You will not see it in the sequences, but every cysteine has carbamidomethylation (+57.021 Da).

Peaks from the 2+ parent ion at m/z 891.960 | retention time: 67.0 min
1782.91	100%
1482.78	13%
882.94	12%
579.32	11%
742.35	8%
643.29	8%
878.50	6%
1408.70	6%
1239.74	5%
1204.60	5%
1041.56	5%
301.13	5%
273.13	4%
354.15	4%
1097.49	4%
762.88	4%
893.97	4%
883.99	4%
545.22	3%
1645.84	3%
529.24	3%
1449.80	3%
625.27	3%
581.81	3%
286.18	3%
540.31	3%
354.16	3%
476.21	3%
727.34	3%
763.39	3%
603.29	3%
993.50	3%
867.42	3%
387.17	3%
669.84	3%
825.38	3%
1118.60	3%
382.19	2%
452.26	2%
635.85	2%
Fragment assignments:
ion	m/z
a2	273.13
b2	301.13
b3-H2O	354.15
y5	579.32
b6-H2O	625.27
b6	643.29
b7	742.35
y8	878.50
p-H2O^2	882.94
y9	1041.56
b11	1204.60
b13	1408.70
y14	1482.78
y15	1645.84
p	1782.91
Possible peptides:
1) HYAGDVVYSVIGFIDK: 0.90
Mods: none | Share of listed intensity explained: 72% | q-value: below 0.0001 | Protein match: Unconventional myosin-Id (MYO1D, O94832) | Position in protein: 507-522 | Protein's organism: Homo sapiens | Precursor neutral mass: 1781.905 Da

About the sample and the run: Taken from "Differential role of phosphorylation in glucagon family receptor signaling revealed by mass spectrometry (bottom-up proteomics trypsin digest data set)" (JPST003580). Biological source: Homo sapiens. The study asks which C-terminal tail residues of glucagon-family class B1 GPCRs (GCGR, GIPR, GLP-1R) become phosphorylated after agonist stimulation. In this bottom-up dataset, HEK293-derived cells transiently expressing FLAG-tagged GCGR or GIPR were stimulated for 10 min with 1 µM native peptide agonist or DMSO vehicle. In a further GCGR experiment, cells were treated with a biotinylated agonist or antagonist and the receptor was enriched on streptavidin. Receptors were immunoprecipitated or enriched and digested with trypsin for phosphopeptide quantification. Recorded for this sample: strain: FreeStyle 293-F; material: cells; treatment: vehicle (DMSO); time: 10 min. Proteolysis was carried out with trypsin.